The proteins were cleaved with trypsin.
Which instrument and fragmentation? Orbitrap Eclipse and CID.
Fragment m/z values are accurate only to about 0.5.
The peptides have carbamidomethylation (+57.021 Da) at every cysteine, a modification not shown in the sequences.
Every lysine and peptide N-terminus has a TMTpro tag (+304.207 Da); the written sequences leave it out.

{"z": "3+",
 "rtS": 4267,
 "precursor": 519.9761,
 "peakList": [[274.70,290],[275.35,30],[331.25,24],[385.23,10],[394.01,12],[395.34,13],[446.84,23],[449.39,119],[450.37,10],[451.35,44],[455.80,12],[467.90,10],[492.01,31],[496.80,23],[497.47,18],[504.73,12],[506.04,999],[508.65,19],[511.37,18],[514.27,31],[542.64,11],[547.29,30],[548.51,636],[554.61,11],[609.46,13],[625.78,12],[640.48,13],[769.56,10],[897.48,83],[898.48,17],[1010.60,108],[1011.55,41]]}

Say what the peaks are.
y2^2+ at 274.70, y3^2+ at 331.25, b5^2+ at 449.39, y1 at 451.35, b6-H2O^2+ at 496.80, b6^2+ at 506.04, prec-H2O^3+ at 514.27, y2 at 548.51, b5 at 897.48, b5 iso1 at 898.48, b6 at 1010.60, b6 iso1 at 1011.55

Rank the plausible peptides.
1) FSTEQLPK	0.90
2) ENIFTTPK	0.05
The evidence is split between these peptides.

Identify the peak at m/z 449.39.
m/z 449.39 is due to b5^2+, that is, the first 5 residues (FSTEQ), charge 2+.

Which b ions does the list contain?
b5 and b6.